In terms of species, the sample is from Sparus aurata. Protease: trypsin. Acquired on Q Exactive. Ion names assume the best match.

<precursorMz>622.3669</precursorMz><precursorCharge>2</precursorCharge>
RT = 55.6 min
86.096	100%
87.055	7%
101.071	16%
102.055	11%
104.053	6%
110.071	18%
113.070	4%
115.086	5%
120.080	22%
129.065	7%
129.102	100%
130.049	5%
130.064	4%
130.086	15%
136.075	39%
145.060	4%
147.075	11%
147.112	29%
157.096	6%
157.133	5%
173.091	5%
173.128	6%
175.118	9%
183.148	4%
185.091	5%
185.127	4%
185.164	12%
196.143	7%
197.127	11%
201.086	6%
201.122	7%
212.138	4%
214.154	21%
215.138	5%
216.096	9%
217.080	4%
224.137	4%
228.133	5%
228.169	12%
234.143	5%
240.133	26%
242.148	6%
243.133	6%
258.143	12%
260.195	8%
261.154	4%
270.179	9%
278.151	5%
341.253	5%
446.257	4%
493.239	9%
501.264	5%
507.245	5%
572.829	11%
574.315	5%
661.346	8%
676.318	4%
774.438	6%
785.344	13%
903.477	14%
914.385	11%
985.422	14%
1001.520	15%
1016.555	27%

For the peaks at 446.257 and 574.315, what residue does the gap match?
The spacing of 128.058 matches glutamine (Q), whose residue mass is 128.059.

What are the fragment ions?
86.096: L/I immonium
101.071: Q immonium
102.055: E immonium
129.102: y1-18
130.086: y1-17
147.112: y1
228.169: b2
260.195: y2
341.253: b3
446.257: y4
572.829: y10^2
574.315: y5
661.346: y6
903.477: y8
1016.555: y9

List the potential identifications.
VKLELSQGELK
Match probability: 0.99